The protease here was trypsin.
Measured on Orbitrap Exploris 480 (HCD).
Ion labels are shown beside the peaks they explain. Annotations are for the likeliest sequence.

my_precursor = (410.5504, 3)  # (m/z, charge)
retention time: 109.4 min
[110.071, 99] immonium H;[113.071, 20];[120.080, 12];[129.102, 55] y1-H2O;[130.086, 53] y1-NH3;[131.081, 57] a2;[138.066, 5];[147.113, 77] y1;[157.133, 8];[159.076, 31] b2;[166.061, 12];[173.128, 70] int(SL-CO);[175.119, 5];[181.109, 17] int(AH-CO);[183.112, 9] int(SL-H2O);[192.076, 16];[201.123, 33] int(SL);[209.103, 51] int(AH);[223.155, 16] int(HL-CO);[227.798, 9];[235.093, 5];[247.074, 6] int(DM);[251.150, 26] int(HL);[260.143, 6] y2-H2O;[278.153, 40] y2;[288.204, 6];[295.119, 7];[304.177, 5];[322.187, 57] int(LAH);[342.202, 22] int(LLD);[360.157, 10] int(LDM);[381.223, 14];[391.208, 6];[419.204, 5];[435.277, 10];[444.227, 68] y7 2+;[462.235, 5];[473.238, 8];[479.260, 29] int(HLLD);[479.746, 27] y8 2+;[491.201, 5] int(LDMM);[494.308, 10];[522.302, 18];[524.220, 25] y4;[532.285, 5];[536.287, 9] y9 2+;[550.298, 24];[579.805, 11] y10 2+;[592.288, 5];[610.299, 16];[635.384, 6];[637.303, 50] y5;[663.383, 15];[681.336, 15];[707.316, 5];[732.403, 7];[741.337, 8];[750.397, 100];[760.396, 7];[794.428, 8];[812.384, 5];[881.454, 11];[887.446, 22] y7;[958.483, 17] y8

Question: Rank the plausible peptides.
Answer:
  ASLAHLLDMMK | very high

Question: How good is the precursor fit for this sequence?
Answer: Taking 410.5509 as the calculated m/z, the error equals -1.2 ppm.